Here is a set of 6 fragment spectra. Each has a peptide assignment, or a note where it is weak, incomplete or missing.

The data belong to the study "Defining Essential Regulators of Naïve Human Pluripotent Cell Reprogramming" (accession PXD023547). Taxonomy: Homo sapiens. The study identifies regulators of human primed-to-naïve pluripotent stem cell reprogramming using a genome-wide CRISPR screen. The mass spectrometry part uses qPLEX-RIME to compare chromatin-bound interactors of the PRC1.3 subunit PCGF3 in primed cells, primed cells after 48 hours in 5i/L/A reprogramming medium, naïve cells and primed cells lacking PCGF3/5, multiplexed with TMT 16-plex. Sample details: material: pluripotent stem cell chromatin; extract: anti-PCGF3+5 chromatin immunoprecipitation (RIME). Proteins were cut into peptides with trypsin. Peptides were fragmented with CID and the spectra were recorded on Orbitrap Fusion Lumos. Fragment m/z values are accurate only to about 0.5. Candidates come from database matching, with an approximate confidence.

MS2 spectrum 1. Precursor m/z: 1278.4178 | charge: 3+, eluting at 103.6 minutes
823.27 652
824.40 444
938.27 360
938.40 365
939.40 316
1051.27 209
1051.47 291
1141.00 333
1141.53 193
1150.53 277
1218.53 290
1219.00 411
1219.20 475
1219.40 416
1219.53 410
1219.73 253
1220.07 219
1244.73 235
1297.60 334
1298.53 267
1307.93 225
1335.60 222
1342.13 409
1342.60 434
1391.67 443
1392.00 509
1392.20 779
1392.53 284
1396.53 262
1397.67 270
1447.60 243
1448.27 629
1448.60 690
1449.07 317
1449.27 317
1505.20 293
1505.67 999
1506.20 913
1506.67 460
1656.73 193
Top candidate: [+304.2071]-K[+304.2071]VVVSTNIAETSLTIDGVVFVIDPGFAK[+304.2071] picked at isotope +1
Confidence: tentative
Next best: [+304.2071]-K[+304.2071]VVVSTN[+0.9840]IAETSLTIDGVVFVIDPGFAK[+304.2071] - tentative
Deamidation and a 13C precursor both add about 1 Da.
Fragment annotation (best match):
823.27 652 y5
824.40 444 y5 13C
938.27 360 n/a
938.40 365 y6
939.40 316 n/a
1051.27 209 n/a
1051.47 291 y7
1141.00 333 b16++
1141.53 193 n/a
1150.53 277 y8
1218.53 290 n/a
1219.00 411 n/a
1219.20 475 b18++
1219.40 416 n/a
1219.53 410 n/a
1219.73 253 n/a
1220.07 219 n/a
1244.73 235 n/a
1297.60 334 y9
1298.53 267 y9 13C
1307.93 225 n/a
1335.60 222 n/a
1342.13 409 b20++
1342.60 434 n/a
1391.67 443 b21++
1392.00 509 n/a
1392.20 779 n/a
1392.53 284 n/a
1396.53 262 n/a
1397.67 270 n/a
1447.60 243 n/a
1448.27 629 b22++
1448.60 690 n/a
1449.07 317 n/a
1449.27 317 n/a
1505.20 293 n/a
1505.67 999 b23++
1506.20 913 n/a
1506.67 460 n/a
1656.73 193 n/a

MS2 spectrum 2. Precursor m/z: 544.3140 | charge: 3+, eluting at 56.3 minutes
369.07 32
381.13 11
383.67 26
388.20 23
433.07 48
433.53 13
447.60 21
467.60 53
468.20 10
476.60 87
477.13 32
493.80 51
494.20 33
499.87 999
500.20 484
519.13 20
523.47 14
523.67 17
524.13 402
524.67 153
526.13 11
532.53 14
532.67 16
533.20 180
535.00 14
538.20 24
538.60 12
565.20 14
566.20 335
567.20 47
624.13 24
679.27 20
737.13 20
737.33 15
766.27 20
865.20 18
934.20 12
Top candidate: [+304.2071]-VYIGRLSYQ[+0.9840]AR
Confidence: fair
Next best: [+304.2071]-VYIGR[+0.9840]LSYQAR - speculative
The doubt is over which residue is modified.
Fragment annotation (best match):
369.07 32 n/a
381.13 11 n/a
383.67 26 n/a
388.20 23 n/a
433.07 48 n/a
433.53 13 n/a
447.60 21 n/a
467.60 53 n/a
468.20 10 n/a
476.60 87 y8++
477.13 32 n/a
493.80 51 n/a
494.20 33 n/a
499.87 999 n/a
500.20 484 n/a
519.13 20 n/a
523.47 14 n/a
523.67 17 n/a
524.13 402 n/a
524.67 153 y9-NH3++
526.13 11 n/a
532.53 14 n/a
532.67 16 n/a
533.20 180 y9++
535.00 14 n/a
538.20 24 n/a
538.60 12 n/a
565.20 14 n/a
566.20 335 n/a
567.20 47 n/a
624.13 24 n/a
679.27 20 n/a
737.13 20 n/a
737.33 15 n/a
766.27 20 n/a
865.20 18 n/a
934.20 12 n/a

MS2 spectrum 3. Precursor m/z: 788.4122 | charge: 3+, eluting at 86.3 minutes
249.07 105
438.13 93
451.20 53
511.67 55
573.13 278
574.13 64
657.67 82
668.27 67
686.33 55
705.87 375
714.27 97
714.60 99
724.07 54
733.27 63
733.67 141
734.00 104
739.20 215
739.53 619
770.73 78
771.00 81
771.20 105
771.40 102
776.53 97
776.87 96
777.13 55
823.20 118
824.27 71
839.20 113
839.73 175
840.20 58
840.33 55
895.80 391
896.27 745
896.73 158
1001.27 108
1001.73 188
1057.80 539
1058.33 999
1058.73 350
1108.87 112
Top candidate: [+304.2071]-EQQNAFYEILHLPNLTE
Confidence: good
Next best: none
Formula: C101[13C]7H164N24[15N]2O33
Bonds covered: 10 of 16
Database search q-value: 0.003
Peptide ends: one end was not made by the enzyme
Fragment annotation:
249.07 105 y2
438.13 93 b5++
451.20 53 n/a
511.67 55 b6++
573.13 278 y5
574.13 64 y5 13C
657.67 82 b8++
668.27 67 y6-H2O
686.33 55 y6
705.87 375 n/a
714.27 97 n/a
714.60 99 b9++
724.07 54 n/a
733.27 63 n/a
733.67 141 n/a
734.00 104 n/a
739.20 215 n/a
739.53 619 n/a
770.73 78 n/a
771.00 81 b10++
771.20 105 n/a
771.40 102 n/a
776.53 97 n/a
776.87 96 n/a
777.13 55 n/a
823.20 118 y7
824.27 71 y7 13C
839.20 113 n/a
839.73 175 b11++
840.20 58 n/a
840.33 55 n/a
895.80 391 n/a
896.27 745 b12++
896.73 158 n/a
1001.27 108 n/a
1001.73 188 b14++
1057.80 539 n/a
1058.33 999 b15++
1058.73 350 n/a
1108.87 112 b16++

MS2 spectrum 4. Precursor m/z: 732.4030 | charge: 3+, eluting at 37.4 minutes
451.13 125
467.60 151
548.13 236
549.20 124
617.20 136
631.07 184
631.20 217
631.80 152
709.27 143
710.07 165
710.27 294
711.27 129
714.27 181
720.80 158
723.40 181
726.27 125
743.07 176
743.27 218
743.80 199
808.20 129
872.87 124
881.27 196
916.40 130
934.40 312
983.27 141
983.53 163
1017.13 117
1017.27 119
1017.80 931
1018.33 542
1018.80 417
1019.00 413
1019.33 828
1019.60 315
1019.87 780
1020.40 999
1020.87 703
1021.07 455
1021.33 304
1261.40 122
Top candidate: [+304.2071]-EFEGR[+14.0157]GGPLPQEEK[+304.2071]
Confidence: speculative
Next best: none
Fragment annotation:
451.13 125 y1
467.60 151 y5++
548.13 236 n/a
549.20 124 n/a
617.20 136 n/a
631.07 184 n/a
631.20 217 b9++
631.80 152 n/a
709.27 143 y3
710.07 165 n/a
710.27 294 b3
711.27 129 b3 13C
714.27 181 n/a
720.80 158 n/a
723.40 181 n/a
726.27 125 prec-H2O+++
743.07 176 n/a
743.27 218 y11++
743.80 199 n/a
808.20 129 y12++ or b12++
872.87 124 n/a
881.27 196 y13++
916.40 130 y5-H2O
934.40 312 y5
983.27 141 n/a
983.53 163 n/a
1017.13 117 n/a
1017.27 119 n/a
1017.80 931 n/a
1018.33 542 n/a
1018.80 417 n/a
1019.00 413 n/a
1019.33 828 n/a
1019.60 315 n/a
1019.87 780 n/a
1020.40 999 n/a
1020.87 703 n/a
1021.07 455 n/a
1021.33 304 n/a
1261.40 122 b9

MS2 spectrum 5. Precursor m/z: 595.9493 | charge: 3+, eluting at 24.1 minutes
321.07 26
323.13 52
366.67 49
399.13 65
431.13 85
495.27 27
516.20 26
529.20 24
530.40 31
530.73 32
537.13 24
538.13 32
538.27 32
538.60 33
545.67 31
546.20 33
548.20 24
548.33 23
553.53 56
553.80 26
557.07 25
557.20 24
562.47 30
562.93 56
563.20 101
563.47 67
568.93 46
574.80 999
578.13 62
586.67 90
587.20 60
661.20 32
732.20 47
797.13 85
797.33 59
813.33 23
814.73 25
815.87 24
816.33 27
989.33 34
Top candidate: [+304.2071]-EVQAEQPSSSS[+79.9663]PR
Confidence: speculative
Next best: [+304.2071]-EVQAEQPSSS[+79.9663]SPR - speculative; [+304.2071]-EVQAEQPSS[+79.9663]SSPR - speculative
The doubt is over which residue is modified.
Fragment annotation (best match):
321.07 26 n/a
323.13 52 n/a
366.67 49 n/a
399.13 65 y7++
431.13 85 b5++
495.27 27 n/a
516.20 26 n/a
529.20 24 n/a
530.40 31 n/a
530.73 32 n/a
537.13 24 n/a
538.13 32 n/a
538.27 32 n/a
538.60 33 n/a
545.67 31 n/a
546.20 33 n/a
548.20 24 n/a
548.33 23 n/a
553.53 56 n/a
553.80 26 n/a
557.07 25 n/a
557.20 24 n/a
562.47 30 n/a
562.93 56 n/a
563.20 101 n/a
563.47 67 n/a
568.93 46 n/a
574.80 999 n/a
578.13 62 n/a
586.67 90 n/a
587.20 60 b8++
661.20 32 b3
732.20 47 b4
797.13 85 y7
797.33 59 n/a
813.33 23 n/a
814.73 25 n/a
815.87 24 n/a
816.33 27 n/a
989.33 34 b6

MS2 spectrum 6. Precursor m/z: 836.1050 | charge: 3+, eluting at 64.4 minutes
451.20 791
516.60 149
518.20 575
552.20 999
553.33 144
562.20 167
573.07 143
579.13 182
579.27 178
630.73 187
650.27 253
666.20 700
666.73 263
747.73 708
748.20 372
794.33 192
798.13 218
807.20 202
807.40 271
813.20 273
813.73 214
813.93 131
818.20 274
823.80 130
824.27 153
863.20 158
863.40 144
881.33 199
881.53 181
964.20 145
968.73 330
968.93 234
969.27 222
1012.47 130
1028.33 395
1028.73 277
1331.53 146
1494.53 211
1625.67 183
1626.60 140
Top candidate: [+304.2071]-EQLDNQLDAYMSK[+114.0317]TK[+304.2071]
Confidence: good
Next best: none
Formula: C96[13C]14H178N22[15N]4O37S
Bonds covered: 9 of 14
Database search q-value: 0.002
Fragment annotation:
451.20 791 y1
516.60 149 b6++
518.20 575 n/a
552.20 999 y2
553.33 144 y2 13C
562.20 167 b2
573.07 143 y11+++ or b7++
579.13 182 n/a
579.27 178 n/a
630.73 187 b8++
650.27 253 n/a
666.20 700 b9++
666.73 263 n/a
747.73 708 b10++
748.20 372 n/a
794.33 192 y3
798.13 218 n/a
807.20 202 n/a
807.40 271 n/a
813.20 273 b11++
813.73 214 n/a
813.93 131 n/a
818.20 274 n/a
823.80 130 n/a
824.27 153 n/a
863.20 158 n/a
863.40 144 y4-H2O
881.33 199 y4
881.53 181 n/a
964.20 145 n/a
968.73 330 b13-H2O++
968.93 234 n/a
969.27 222 n/a
1012.47 130 y5
1028.33 395 b14++
1028.73 277 n/a
1331.53 146 b9
1494.53 211 b10
1625.67 183 b11
1626.60 140 b11 13C